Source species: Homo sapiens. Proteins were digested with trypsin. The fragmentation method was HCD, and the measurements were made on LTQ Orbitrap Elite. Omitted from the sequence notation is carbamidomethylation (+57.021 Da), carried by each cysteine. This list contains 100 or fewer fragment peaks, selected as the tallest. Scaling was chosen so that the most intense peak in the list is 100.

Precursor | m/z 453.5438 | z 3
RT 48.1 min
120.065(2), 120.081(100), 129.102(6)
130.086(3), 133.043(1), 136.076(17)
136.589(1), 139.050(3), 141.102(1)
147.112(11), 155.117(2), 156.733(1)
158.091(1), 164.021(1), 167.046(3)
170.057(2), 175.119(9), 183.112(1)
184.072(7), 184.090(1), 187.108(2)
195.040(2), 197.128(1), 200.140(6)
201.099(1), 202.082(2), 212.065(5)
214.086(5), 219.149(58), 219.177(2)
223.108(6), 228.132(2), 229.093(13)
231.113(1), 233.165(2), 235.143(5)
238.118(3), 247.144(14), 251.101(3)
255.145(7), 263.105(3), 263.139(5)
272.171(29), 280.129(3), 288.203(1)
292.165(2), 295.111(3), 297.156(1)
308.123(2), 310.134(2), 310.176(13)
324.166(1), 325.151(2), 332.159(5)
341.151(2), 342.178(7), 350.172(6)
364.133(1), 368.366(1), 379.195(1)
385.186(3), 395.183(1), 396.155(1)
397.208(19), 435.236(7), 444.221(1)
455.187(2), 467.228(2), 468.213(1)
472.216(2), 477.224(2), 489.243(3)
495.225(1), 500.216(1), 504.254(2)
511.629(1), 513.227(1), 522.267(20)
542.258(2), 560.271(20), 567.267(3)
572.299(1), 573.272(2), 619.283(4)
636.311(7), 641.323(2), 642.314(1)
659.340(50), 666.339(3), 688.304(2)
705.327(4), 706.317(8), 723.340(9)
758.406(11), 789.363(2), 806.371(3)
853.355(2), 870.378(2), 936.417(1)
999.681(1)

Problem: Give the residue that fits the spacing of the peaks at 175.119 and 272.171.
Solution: The two peaks differ by 97.052; this matches proline (P), residue mass 97.053.

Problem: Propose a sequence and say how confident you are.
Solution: NNIFM(ox)SNSYPR 99%

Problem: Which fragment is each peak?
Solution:
ion	m/z
imm(F)	120.081
imm(Y)	136.076
y2(2+)	136.589
y1-NH3	158.091
y1	175.119
int. SN-H2O	184.072
int. NI-CO	200.140
a2	201.099
int. SN	202.082
b2-NH3	212.065
int. SY-CO	223.108
int. NI	228.132
b2	229.093
int. SY	251.101
y2-NH3	255.145
y2	272.171
int. FM(ox)	295.111
b3-H2O	324.166
b3-NH3	325.151
b3	342.178
y3	435.236
b4-NH3	472.216
b4	489.243
int. IFM(ox)S	495.225
y8-H2O(2+)	500.216
y4-H2O	504.254
y4	522.267
y5-NH3	619.283
y5	636.311
y6-H2O	705.327
y6-NH3	706.317
y6	723.340
y7-NH3	853.355
y7	870.378

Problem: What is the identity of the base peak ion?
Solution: The signal at m/z 120.081 is annotated imm(F): the immonium ion of phenylalanine.

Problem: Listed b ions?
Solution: b2, b3 and b4.

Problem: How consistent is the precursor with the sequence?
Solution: The calculated m/z comes out at 453.5434, for an error of +0.8 ppm.

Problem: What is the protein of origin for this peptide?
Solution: Myeloperoxidase (MPO, P05164), residues 715 to 725.